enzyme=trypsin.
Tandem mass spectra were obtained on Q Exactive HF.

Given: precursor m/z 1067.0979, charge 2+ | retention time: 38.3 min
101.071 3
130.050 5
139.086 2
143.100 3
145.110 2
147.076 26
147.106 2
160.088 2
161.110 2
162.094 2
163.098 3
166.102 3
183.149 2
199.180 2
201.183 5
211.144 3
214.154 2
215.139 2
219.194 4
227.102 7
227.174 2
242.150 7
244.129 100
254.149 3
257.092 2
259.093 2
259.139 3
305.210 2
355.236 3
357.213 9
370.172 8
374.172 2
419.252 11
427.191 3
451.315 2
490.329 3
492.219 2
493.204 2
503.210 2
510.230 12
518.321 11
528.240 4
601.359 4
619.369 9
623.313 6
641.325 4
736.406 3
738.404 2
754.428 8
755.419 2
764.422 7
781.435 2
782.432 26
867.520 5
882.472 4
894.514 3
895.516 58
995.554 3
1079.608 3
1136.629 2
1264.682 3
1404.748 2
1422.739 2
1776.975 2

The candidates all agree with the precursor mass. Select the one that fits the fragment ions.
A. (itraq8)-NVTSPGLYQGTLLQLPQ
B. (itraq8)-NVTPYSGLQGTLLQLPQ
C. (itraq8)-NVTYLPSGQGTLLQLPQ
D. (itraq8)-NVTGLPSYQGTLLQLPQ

Result: C, (itraq8)-NVTYLPSGQGTLLQLPQ. b and y ions matched to peaks: 10 for A, 10 for B, 13 for C and 10 for D.

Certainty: 0.99
What each peak is: 147.076 (y1 +Q) | 244.129 (y2 +P) | 357.213 (y3 +L) | 419.252 (b1 +(itraq8)-N) | 518.321 (b2 +V) | 619.369 (b3 +T) | 782.432 (b4 +Y) | 895.516 (b5 +L) | 1079.608 (b7 +PS) | 1136.629 (b8 +G) | 1264.682 (b9 +Q) | 1422.739 (b11 +GT) | 1776.975 (b14 +LLQ) | 130.050 (y1-17) | 227.102 (y2-17) | 601.359 (b3-18) | 764.422 (b4-18) | 1404.748 (b11-18) | 490.329 (a2) | 867.520 (a5) | 183.149 (int LP-28) | 199.180 (int LL-28) | 211.144 (int LP) | 214.154 (int LQ-28) | 215.139 (int TL) | 227.174 (int LL) | 242.150 (int LQ) | 355.236 (int LLQ) | 370.172 (int PSGQ) | 427.191 (int PSGQG) | 528.240 (int PSGQGT) | 101.071 (imm. Q) | 305.210 (whole tag)